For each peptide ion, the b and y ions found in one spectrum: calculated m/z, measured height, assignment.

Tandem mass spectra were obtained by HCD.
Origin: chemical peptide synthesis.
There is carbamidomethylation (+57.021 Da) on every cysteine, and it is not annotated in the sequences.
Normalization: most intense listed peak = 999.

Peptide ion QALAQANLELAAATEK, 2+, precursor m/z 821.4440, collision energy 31
147.113 100 y1
200.103 799 b2
276.155 110 y2
313.187 999 b3
377.203 300 y3
384.224 320 b4
448.240 340 y4
512.283 80 b5
519.277 390 y5
583.320 30 b6
590.314 390 y6
665.354 30 y13^2
703.398 370 y7
832.441 400 y8
939.489 20 b9
945.525 310 y9
1059.568 599 y10
1130.605 849 y11
1258.664 380 y12
1329.701 470 y13
1442.785 170 y14

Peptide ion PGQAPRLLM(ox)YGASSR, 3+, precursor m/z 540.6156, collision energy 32
155.081 150 b2
175.119 80 y1
262.151 10 y2
283.140 230 b3
304.169 20 b6^2
320.656 10 y6^2
349.183 30 y3
354.177 80 b4
360.711 20 b7^2
394.174 20 y7^2
417.253 40 b8^2
420.220 40 y4
477.242 150 y5
490.771 60 b9^2
572.303 10 b10^2
585.308 20 y10^2
600.813 20 b11^2
633.835 440 y11^2
640.305 140 y6
669.353 430 y12^2
679.848 20 b13^2
720.415 20 b7
733.383 330 y13^2
761.893 999 y14^2
787.340 40 y7
833.499 20 b8
900.424 10 y8
980.535 10 b9

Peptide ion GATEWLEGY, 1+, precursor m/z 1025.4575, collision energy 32
129.066 73 b2
182.081 381 y1
230.114 690 b3
239.103 218 y2
359.156 836 b4
368.145 200 y3
481.229 254 y4
545.235 999 b5
658.320 818 b6
667.309 145 y5
787.362 218 b7
844.384 73 b8

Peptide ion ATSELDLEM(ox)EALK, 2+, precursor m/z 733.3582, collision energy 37
147.113 606 y1
173.092 999 b2
260.124 101 b3
260.197 483 y2
331.234 674 y3
389.167 292 b4
460.277 494 y4
502.251 45 b5
539.278 22 y9^2
607.312 539 y5
736.355 595 y6
849.439 528 y7
859.404 11 b8
964.466 719 y8
1077.550 337 y9
1206.592 67 y10
1293.624 79 y11

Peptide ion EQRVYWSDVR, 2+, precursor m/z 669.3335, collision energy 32
175.119 90 y1
274.187 999 y2
476.246 20 y4
604.812 180 y9^2
662.326 30 y5
825.389 60 y6
924.457 50 y7
1064.480 709 b8
1163.548 10 b9

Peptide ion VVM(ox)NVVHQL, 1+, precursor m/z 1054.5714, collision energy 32
199.144 30 b2
260.160 90 y2
346.180 120 b3
397.219 999 y3
460.222 280 b4
496.288 220 y4
559.291 370 b5
595.356 40 y5
658.359 180 b6
709.399 80 y6
795.418 290 b7
856.435 60 y7
923.477 230 b8

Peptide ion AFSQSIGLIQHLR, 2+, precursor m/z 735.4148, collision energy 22
553.320 250 y4
626.362 749 y11^2
836.510 999 y7
1036.626 250 y9

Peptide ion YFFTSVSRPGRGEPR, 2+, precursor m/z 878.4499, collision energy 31
175.119 250 y1
272.172 999 y2
311.139 70 b2
458.236 120 y4
462.760 50 y8^2
671.358 60 y6
742.868 200 b13^2
768.411 160 y7
791.394 70 b14^2
988.489 110 b8
1298.692 70 y12
1355.686 70 b12
1484.728 240 b13

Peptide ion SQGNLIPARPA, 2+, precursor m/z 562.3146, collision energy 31
187.108 30 y2
216.098 170 b2
273.119 40 b3
343.209 10 y3
387.162 40 b4
500.246 100 b5
511.299 999 y5
613.330 30 b6
624.383 280 y6
737.467 90 y7
851.510 60 y8
908.531 360 y9

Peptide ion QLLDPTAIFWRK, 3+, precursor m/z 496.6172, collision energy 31
147.113 40 y1
242.150 30 b2
303.214 30 y2
318.684 100 y4^2
355.234 40 b3
375.227 80 y5^2
410.745 60 y6^2
461.269 60 y7^2
470.261 30 b4
489.293 190 y3
509.795 999 y8^2
567.314 270 b5
623.851 110 y10^2
636.362 490 y4
680.393 10 y11^2
739.398 30 b7
749.446 220 y5
820.483 210 y6
921.531 80 y7
1018.583 40 y8

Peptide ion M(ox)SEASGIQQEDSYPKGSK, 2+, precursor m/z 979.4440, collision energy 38
147.113 20 y1
234.145 40 y2
235.075 380 b2
291.166 300 y3
364.117 320 b3
419.261 90 y4
435.154 90 b4
516.314 999 y5
579.208 20 b6
679.377 110 y6
692.292 20 b7
718.854 20 y13^2
766.409 210 y7
881.436 100 y8
1010.479 120 y9
1138.537 80 y10
1266.596 90 y11
1379.680 20 y12
1436.702 70 y13
1523.734 40 y14

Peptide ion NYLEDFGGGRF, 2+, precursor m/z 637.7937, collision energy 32
166.086 90 y1
278.114 490 b2
379.209 40 y3
391.198 360 b3
436.230 90 y4
493.252 420 y5
520.240 20 b4
640.320 699 y6
755.347 599 y7
884.390 999 y8
997.474 999 y9
1160.537 20 y10

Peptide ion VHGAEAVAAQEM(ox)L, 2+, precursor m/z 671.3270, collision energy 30
132.102 40 y1
237.135 400 b2
279.137 789 y2
294.156 100 b3
332.674 40 b7^2
365.193 120 b4
368.193 220 b8^2
403.711 300 b9^2
408.180 270 y3
467.741 120 b10^2
494.236 180 b5
532.262 310 b11^2
536.238 90 y4
565.273 599 b6
605.780 50 b12^2
607.276 80 y5
664.341 999 b7
678.313 80 y6
735.378 909 b8
806.416 699 b9
934.474 410 b10
1063.517 340 b11
1210.552 30 b12

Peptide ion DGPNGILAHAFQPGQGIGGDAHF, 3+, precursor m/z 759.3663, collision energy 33
166.086 40 y1
173.056 50 b2
270.108 60 b3
303.145 859 y2
358.672 20 y7^2
374.182 460 y3
384.151 80 b4
438.222 20 b9^2
441.173 110 b5
473.741 40 b10^2
489.209 80 y4
528.249 579 y11^2
546.231 180 y5
554.257 100 b6
592.278 10 y12^2
603.252 999 y6
611.304 40 b12^2
667.341 40 b7
688.341 20 b14^2
716.336 180 y7
738.378 50 b8
769.860 60 y15^2
773.358 609 y8
780.881 20 b16^2
805.379 30 y16^2
861.921 40 y17^2
875.437 110 b9
901.416 50 y9
918.463 50 y18^2
946.474 130 b10
946.974 40 y19^2
958.438 210 y10
1003.995 20 y20^2
1055.490 619 y11
1093.542 150 b11
1221.601 160 b12
1330.617 10 y13